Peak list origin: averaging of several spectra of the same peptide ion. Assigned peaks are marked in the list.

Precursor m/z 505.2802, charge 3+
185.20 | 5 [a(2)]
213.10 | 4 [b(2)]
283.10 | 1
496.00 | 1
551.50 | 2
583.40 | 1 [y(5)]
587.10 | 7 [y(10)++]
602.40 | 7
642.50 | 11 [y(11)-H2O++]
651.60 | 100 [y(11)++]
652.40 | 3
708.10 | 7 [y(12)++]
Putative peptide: VIEAIEYIADLHK
Match confidence: fairly confident, 90%
Mods: none
Chemical formula: C70H112N16O21
Monoisotopic mass: 1512.8188 Da
Matched intensity: 91%
Bonds covered: 4 of 12
Protein match: CWF19-like protein mug161 (mug161, Q10414)
Position in protein: 22-34
Organism: Schizosaccharomyces pombe
Order not fixed by the main ion series: A4-I8, A9-K13

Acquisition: The sample material stems from Schizosaccharomyces pombe. Peptides were fragmented with CID. Low-resolution MS/MS; allow 0.5 m/z on fragment masses.